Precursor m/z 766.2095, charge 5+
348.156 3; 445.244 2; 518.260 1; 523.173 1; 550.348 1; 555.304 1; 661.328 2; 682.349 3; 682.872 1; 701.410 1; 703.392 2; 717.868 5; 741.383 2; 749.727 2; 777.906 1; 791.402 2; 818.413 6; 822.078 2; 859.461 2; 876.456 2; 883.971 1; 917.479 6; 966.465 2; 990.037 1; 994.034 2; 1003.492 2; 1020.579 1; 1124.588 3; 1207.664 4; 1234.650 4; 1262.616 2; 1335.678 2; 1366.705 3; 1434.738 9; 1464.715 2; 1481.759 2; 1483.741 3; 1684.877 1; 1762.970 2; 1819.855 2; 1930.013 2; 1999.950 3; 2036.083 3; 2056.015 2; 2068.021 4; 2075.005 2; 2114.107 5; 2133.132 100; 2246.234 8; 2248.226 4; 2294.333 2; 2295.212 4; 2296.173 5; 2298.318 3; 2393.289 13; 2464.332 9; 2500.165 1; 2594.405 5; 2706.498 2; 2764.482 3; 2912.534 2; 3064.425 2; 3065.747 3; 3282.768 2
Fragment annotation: {"990.037": "y17^2+", "2036.083": "y18 +G", "2133.132": "y19 +P", "2246.234": "y20 +L", "2393.289": "y21 +F", "2464.332": "y22 +A", "2706.498": "y24 +IE", "703.392": "b7", "818.413": "b8 +D", "917.479": "b9 +V", "1234.650": "b12 +FGI", "682.349": "b13^2+ +E", "1434.738": "b14 +A", "717.868": "b14^2+", "791.402": "b15^2+ +F", "348.156": "int(EAF)"}
Candidate sequences:
1) TKGGM[+15.9949]IVDVFGIEAFLPGSQIDVKPIRDYDVFVGK - highly likely
Modified residues: oxidation on M5; Precursor error: +2.5 ppm; Backbone bonds with an ion: 11 of 34; Neutral mass: 3826.011 Da; Stretches of unproven order: T1-V7, F10-G11, S19-K35

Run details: The proteins had been digested by trypsin. Instrument = timsTOF Pro.